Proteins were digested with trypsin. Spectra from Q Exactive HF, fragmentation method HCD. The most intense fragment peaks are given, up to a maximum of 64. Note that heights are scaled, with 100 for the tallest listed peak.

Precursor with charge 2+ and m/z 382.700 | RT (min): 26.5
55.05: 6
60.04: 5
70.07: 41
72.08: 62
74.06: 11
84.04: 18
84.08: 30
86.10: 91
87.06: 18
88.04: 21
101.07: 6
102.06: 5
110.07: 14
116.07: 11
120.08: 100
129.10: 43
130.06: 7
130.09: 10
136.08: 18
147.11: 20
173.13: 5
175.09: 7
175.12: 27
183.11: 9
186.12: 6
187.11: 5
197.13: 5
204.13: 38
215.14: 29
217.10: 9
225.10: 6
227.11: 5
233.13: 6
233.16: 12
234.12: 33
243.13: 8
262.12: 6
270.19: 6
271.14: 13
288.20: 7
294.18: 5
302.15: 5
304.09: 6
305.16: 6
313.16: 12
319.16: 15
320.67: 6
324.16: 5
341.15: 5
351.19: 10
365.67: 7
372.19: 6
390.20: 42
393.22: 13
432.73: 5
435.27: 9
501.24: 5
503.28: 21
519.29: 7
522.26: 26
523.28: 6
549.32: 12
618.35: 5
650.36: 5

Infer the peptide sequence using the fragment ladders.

The precursor has m/z 382.700 and charge 2+, which gives a neutral mass of 763.385 Da.

y series, C-terminal end first, starting from the mass of water plus a proton (19.018):
y1 147.11: +128.09 = K
y2 204.13: +57.02 = G
y3 319.16: +115.03 = D
y4 390.20: +71.04 = A
y5 503.28: +113.08 = L/I
From the final y ion to the full peptide (MH+): 261.11 = a gap that fits F + N (order open)

Together the steps give [261.11 Da]LADGK, with each open stretch written as its mass. Each L may be isoleucine.

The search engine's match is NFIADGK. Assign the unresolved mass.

Gap 261.11 -> NF (261.111)
Peptide mass: 763.386 Da (calculated).

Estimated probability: 99%
Explained peaks: 147.11 y1; 204.13 y2; 319.16 y3; 390.20 y4; 503.28 y5; 262.12 b2; 129.10 y1-H2O; 130.09 y1-NH3; 186.12 y2-H2O; 187.11 y2-NH3; 372.19 y4-H2O; 87.06 a1; 234.12 a2; 84.08 imm. K-NH3; 86.10 imm. L/I; 88.04 imm. D; 120.08 imm. F